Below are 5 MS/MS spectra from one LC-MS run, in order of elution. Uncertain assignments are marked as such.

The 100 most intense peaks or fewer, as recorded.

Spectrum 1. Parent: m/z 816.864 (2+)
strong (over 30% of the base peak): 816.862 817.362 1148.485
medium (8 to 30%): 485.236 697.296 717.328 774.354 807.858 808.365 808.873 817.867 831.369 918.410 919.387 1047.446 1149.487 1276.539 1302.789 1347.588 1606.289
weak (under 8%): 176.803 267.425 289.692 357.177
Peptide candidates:
1) PSTAQTESGGGGGGGGGGGGK (90%)
Bonds covered: 8 of 20
Precursor neutral mass: 1631.713 Da
Ions assigned:
b4: 357.177
b5: 485.236
y11: 717.328
y12: 774.354
p-H2O++: 807.858
p-H2O++ M+1: 808.365
p-H2O++ M+2: 808.873
p++: 816.862
p++ M+1: 817.362
p++ M+2: 817.867
y13: 831.369
y14: 918.410
y15: 1047.446
y16: 1148.485
y16 M+1: 1149.487
y17: 1276.539
y18: 1347.588

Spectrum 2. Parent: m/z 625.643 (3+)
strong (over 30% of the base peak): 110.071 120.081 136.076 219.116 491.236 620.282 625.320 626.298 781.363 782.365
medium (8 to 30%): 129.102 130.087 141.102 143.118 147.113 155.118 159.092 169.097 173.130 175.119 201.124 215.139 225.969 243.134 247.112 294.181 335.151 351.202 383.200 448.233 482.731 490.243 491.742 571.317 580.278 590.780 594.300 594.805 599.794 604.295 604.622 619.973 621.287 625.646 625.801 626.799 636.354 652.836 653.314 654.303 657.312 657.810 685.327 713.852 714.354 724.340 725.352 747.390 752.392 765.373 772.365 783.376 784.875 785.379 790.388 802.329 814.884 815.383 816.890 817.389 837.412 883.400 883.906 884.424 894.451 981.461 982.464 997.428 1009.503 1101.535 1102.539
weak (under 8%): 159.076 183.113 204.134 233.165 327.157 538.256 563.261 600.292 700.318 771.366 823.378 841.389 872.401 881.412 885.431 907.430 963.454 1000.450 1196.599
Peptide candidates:
1) KH(+57.02)EAIETDIGAYWER (50%)
2) KHE(+57.02)AIETDIGAYWER (5%)
Localization is not certain.
Precursor neutral mass: 1873.907 Da
Ions assigned, assuming the first:
H immonium: 110.071
Y immonium: 136.076
W immonium: 159.092
y1: 175.119
y4++: 327.157
b6++: 383.200
b8-NH3++: 482.731
y3: 490.243
b8++: 491.236
b8++ M+1: 491.742
p-NH3+++: 619.973
y10++: 620.282
b5: 636.354
y4: 653.314
y5: 724.340
b6-H2O: 747.390
y6: 781.363
y6 M+1: 782.365
y7: 894.451
b8-H2O: 963.454
b8: 981.461
b8 M+1: 982.464

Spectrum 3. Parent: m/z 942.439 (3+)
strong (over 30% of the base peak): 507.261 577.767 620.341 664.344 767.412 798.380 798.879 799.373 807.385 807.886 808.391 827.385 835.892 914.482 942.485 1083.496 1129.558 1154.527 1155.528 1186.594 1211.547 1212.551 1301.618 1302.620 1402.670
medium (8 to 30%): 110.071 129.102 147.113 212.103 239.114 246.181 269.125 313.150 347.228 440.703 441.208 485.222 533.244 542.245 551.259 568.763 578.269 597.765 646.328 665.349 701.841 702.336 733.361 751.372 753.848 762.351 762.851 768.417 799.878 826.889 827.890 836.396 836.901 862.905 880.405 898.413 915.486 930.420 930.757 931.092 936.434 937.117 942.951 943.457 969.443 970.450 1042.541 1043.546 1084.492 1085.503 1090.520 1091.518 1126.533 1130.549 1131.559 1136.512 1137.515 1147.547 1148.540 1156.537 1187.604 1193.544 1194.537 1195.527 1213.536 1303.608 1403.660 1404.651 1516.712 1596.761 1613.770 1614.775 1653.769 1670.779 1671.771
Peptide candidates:
1) HTGPGTLSM(+15.99)ANAGPNTN(+0.98)GSQFFLC(+57.02)TVK via the M+1 peak (90%)
Bonds covered: 22 of 26
Precursor neutral mass: 2824.295 Da (M+1 peak)
Ions assigned:
H immonium: 110.071
y1-H2O: 129.102
y1: 147.113
internal-PN: 212.103
b2: 239.114
y2: 246.181
internal-GPN: 269.125
internal-PNT: 313.150
y3: 347.228
b9-H2O++: 440.703
b9-H2O++ M+1: 441.208
b10++: 485.222
y4: 507.261
b6-H2O: 533.244
b11++: 542.245
b6: 551.259
b12-H2O++: 568.763
b12++: 577.767
b12++ M+1: 578.269
b13-NH3++: 597.765
y5: 620.341
b7-H2O: 646.328
b7: 664.344
b7 M+1: 665.349
y12++: 701.841
b8-H2O: 733.361
b8: 751.372
b16-NH3++: 753.848
b16++: 762.351
b16++ M+1: 762.851
y6: 767.412
y6 M+1: 768.417
y14-H2O++: 798.380
y14-NH3++: 798.879
y14++: 807.385
y14++ M+1: 807.886
y14++ M+2: 808.391
y15-H2O++: 826.889
y15-NH3++: 827.385
y15-NH3++ M+1: 827.890
y15++: 835.892
y15++ M+1: 836.396
y15++ M+2: 836.901
y16-NH3++: 862.905
b9-H2O: 880.405
b9: 898.413
y7: 914.482
y7 M+1: 915.486
p-NH3+++: 936.434
b10: 969.443
b10 M+1: 970.450
y8: 1042.541
y8 M+1: 1043.546
b11: 1083.496
b11 M+1: 1084.492
b11 M+2: 1085.503
b12-CH4SO: 1090.520
b12-CH4SO M+1: 1091.518
a12: 1126.533
y9: 1129.558
b12-H2O: 1136.512
b12-H2O M+1: 1137.515
b13-CH4SO: 1147.547
b13-CH4SO M+1: 1148.540
b12: 1154.527
b12 M+1: 1155.528
b12 M+2: 1156.537
y10: 1186.594
y10 M+1: 1187.604
b13-H2O: 1193.544
b13-NH3: 1194.537
b13: 1211.547
b13 M+1: 1212.551
y11: 1301.618
y11 M+1: 1302.620
y12: 1402.670
y13: 1516.712
y14-NH3: 1596.761
y14: 1613.770
y14 M+1: 1614.775
y15-NH3: 1653.769
y15: 1670.779
y15 M+1: 1671.771

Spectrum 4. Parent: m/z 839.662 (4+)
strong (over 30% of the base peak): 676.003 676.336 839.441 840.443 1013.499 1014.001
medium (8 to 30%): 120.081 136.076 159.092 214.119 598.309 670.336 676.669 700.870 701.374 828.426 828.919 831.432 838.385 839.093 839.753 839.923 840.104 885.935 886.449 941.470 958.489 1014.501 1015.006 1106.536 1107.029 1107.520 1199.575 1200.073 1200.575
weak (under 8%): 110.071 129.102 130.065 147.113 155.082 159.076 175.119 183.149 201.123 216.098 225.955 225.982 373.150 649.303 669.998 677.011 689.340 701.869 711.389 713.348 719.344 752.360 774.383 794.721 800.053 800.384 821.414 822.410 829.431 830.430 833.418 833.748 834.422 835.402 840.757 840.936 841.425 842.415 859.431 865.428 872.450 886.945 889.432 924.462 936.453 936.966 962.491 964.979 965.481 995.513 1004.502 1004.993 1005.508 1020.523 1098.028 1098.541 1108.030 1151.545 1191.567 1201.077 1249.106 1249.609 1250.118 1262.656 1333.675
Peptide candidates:
1) VNYNTGPIVWGEPGTN(+0.98)GQHAFYQLIHQGTR (98%)
Bonds covered: 14 of 29
Precursor neutral mass: 3354.619 Da
Ions assigned:
H immonium: 110.071
F immonium: 120.081
Y immonium: 136.076
internal-GP: 155.082
internal-TG: 159.076
W immonium: 159.092
y1: 175.119
b2: 214.119
internal-NT: 216.098
internal-WGE: 373.150
y5: 598.309
b6: 649.303
y18+++: 676.003
y18+++ M+1: 676.336
y18+++ M+2: 676.669
y6: 711.389
y21+++: 800.053
y21+++ M+1: 800.384
y14++: 828.426
p-NH3++++: 835.402
b8-H2O: 841.425
b8-NH3: 842.415
b8: 859.431
y15++: 885.935
y16++: 936.453
b9-NH3: 941.470
b9: 958.489
y17++: 964.979
y17++ M+1: 965.481
y18-H2O++: 1004.502
y18++: 1013.499
y18++ M+1: 1014.001
y18++ M+2: 1014.501
y18++ M+3: 1015.006
y20-NH3++: 1098.028
y20++: 1106.536
y20++ M+1: 1107.029
y21++: 1199.575
y21++ M+1: 1200.073
y21++ M+2: 1200.575
y21++ M+3: 1201.077
y22++: 1249.106
y22++ M+1: 1249.609
y22++ M+2: 1250.118
y10: 1262.656

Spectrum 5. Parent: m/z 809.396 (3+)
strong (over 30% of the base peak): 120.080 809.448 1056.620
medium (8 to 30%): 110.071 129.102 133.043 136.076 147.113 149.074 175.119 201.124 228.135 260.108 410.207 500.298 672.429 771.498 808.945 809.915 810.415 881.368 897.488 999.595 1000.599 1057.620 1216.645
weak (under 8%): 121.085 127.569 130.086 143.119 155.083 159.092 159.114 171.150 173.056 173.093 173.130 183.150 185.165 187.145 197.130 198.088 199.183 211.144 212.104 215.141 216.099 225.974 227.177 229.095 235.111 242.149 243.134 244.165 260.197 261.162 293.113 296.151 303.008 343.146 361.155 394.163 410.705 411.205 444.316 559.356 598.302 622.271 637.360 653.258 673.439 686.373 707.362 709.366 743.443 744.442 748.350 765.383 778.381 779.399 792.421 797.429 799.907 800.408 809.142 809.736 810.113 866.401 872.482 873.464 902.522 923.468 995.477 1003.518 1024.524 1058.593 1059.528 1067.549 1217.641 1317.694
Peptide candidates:
1) MQTYEIDLN(+0.98)TC(+57.02)GPMVLDALIK (45%)
2) MQTYEIDLNTC(+57.02)GPMVLDALIK via the M+1 peak (40%)
Deamidation and a 13C precursor both add about 1 Da.
Precursor neutral mass: 2425.166 Da
Ions assigned, assuming the first:
y1-H2O: 129.102
y1-NH3: 130.086
C(cam) immonium: 133.043
Y immonium: 136.076
y1: 147.113
y3++: 187.145
b2: 260.108
y2: 260.197
b3-H2O: 343.146
b3: 361.155
internal-TYE: 394.163
y4: 444.316
y9++: 500.298
y5: 559.356
b5: 653.258
y6: 672.429
y7: 771.498
b7: 881.368
y8: 902.522
y9: 999.595
y9 M+1: 1000.599
y18-H2O++: 1024.524
y10: 1056.620
y10 M+1: 1057.620
y11: 1216.645
y11 M+1: 1217.641
y12: 1317.694

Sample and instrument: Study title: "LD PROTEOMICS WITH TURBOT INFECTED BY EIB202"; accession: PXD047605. The sample was sourced from Scophthalmus maximus. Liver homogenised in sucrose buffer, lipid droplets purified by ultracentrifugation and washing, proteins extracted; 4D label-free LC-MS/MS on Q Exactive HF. The sample: material: liver lipid droplets; time: 48 hours post-injection; treatment: PBS injection (control). Digestion: trypsin. Instrument = Q Exactive HF; fragmentation = HCD.